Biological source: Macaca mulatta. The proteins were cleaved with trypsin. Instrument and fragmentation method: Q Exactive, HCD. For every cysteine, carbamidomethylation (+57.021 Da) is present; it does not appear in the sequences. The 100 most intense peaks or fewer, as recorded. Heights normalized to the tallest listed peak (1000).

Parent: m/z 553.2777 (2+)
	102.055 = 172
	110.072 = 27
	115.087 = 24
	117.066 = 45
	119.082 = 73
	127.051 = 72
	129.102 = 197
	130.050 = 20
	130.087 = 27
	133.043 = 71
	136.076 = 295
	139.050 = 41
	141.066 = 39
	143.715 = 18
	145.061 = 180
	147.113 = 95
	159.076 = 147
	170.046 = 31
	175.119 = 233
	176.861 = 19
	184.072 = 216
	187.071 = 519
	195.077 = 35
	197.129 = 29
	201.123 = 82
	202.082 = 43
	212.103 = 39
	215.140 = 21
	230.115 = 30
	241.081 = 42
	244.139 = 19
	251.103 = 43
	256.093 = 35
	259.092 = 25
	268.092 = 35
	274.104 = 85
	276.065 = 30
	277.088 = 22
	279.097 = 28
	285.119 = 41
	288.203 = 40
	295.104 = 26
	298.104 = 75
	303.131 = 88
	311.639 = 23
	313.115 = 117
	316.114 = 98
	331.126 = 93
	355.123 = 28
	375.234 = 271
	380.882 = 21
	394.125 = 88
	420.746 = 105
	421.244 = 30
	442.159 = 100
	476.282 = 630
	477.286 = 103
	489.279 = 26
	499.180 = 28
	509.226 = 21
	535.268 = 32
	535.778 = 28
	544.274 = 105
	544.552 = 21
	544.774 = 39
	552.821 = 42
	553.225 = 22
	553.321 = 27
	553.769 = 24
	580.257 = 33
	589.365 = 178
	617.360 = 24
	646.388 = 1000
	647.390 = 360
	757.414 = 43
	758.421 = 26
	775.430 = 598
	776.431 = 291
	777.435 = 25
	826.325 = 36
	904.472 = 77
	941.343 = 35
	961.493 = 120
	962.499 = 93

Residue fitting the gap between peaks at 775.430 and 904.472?
They sit 129.042 apart, and that matches glutamate (E) (residue mass 129.043).

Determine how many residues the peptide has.
It has 11 residues.

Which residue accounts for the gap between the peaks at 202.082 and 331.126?
Gap of 129.044 observed, consistent with residue mass 129.043 for glutamate (E).

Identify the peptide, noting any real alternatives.
- GSGEEGLTSIR [very high]

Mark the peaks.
[(175.12, "y1"), (288.20, "y2"), (375.23, "y3"), (476.28, "y4"), (589.37, "y5"), (646.39, "y6"), (775.43, "y7"), (904.47, "y8"), (961.49, "y9"), (145.06, "b2"), (202.08, "b3"), (331.13, "b4"), (757.41, "y7-H2O"), (127.05, "b2-H2O"), (184.07, "b3-H2O"), (313.12, "b4-H2O"), (442.16, "b5-H2O"), (499.18, "b6-H2O"), (117.07, "a2"), (303.13, "a4"), (544.27, "precursor-H2O 2+"), (159.08, "int(GE-CO)"), (187.07, "int(GE)"), (197.13, "int(LT-H2O)"), (201.12, "int(SI)"), (215.14, "int(LT)"), (241.08, "int(EE-H2O)"), (256.09, "int(SGE-H2O)"), (259.09, "int(EE)"), (274.10, "int(SGE)"), (298.10, "int(GEE-H2O)"), (316.11, "int(GEE)"), (102.06, "Imm-E"), (477.29, "y4 13C"), (544.77, "precursor-H2O 2+ 13C"), (647.39, "y6 13C"), (758.42, "y7-H2O 13C"), (776.43, "y7 13C"), (777.44, "y7 13C2"), (962.50, "y9 13C")]

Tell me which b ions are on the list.
b2, b3 and b4.

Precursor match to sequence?
The theoretical m/z is 553.2778, which gives an error of -0.2 ppm.

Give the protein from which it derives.
Meteorin, glial cell differentiation regulator (METRN, A0A5F8ADB0), residues 276 to 286.

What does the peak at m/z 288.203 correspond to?
m/z 288.203 corresponds to y2, i.e. the last 2 residues (IR), charge 1+.